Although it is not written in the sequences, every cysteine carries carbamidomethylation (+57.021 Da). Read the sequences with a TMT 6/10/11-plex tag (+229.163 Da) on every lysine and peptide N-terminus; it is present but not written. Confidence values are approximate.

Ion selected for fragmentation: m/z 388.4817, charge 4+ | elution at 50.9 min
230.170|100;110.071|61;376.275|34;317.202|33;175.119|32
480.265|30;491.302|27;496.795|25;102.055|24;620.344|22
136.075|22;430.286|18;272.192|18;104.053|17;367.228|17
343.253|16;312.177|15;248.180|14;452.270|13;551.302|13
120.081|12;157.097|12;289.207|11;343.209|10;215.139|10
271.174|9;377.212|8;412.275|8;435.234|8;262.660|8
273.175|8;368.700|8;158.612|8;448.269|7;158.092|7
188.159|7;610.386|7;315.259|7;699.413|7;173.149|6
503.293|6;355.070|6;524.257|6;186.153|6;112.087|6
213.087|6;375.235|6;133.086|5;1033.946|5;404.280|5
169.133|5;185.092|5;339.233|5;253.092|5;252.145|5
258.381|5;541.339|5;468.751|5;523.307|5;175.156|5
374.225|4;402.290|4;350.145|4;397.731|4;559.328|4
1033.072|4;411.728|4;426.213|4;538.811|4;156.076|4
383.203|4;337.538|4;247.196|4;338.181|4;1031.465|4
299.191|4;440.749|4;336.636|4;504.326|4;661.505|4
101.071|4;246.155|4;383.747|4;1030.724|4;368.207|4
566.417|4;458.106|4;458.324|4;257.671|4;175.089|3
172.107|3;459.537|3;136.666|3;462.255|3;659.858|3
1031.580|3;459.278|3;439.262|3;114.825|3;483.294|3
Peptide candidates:
1) LSEPERPHK: secure
Error: -0.3 ppm
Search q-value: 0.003
Source protein: Elongin-A (Eloa, Q8CB77)
Residues: 136-144
Measured neutral mass: 1549.898 Da
Order taken from the database: P7-H8
Peak assignments: whole tag (230.17), imm H (110.07), y1 (376.28), y6^2+ (496.80), imm E (102.06), b2 (430.29), b1 (343.25), b2-H2O (412.28), y5^2+ (448.27), y3 (610.39), a1 (315.26), imm R-NH3 (112.09), y4-NH3^2+ (375.24), a2 (402.29), b3 (559.33), internal PER (383.20), y4^2+ (383.75), y5-H2O^2+ (439.26)

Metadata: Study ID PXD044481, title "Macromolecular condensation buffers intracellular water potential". Species: Mus musculus. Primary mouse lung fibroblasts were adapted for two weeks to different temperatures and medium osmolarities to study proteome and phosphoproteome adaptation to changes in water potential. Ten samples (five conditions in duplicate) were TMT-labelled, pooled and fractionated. Conditions of this sample: material: primary lung fibroblasts; tmt channels: control, hypoosmotic, hyperosmotic, low temperature, high temperature (duplicates) mixed in one run. Proteins were cut into peptides with trypsin. For these measurements the instrument was Q Exactive and fragmentation was done by HCD.